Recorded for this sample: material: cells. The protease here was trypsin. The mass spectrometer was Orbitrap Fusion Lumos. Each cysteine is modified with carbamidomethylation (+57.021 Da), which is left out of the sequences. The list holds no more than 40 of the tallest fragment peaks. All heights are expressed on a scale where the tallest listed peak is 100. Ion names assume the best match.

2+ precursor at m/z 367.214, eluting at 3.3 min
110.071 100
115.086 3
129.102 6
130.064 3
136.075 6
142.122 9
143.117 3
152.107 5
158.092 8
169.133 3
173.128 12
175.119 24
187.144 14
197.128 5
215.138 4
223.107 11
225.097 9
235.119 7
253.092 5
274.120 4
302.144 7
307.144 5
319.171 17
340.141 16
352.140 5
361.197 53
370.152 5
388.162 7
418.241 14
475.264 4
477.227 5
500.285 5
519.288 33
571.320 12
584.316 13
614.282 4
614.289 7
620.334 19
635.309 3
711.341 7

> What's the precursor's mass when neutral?
Multiplying (m/z − 1.00728) by 2 gives a neutral mass of 732.413 Da.

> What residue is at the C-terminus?
Arginine, i.e. R.

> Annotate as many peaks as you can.
175.119 (y1 +R) | 319.171 (y3 +GS) | 418.241 (y4 +V) | 519.288 (y5 +T) | 620.334 (y6 +T) | 215.138 (b2 +LT) | 158.092 (y1-NH3) | 302.144 (y3-NH3) | 197.128 (b2-H2O) | 187.144 (a2)

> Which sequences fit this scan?
LTTVGSR
Assignment confidence: fairly confident, 95%

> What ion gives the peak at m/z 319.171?
For m/z 319.171, the assignment is y3: the last 3 residues (GSR), charge 1+.

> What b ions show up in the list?
b2.

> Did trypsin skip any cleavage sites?
No.

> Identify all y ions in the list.
y1, y3, y4, y5 and y6.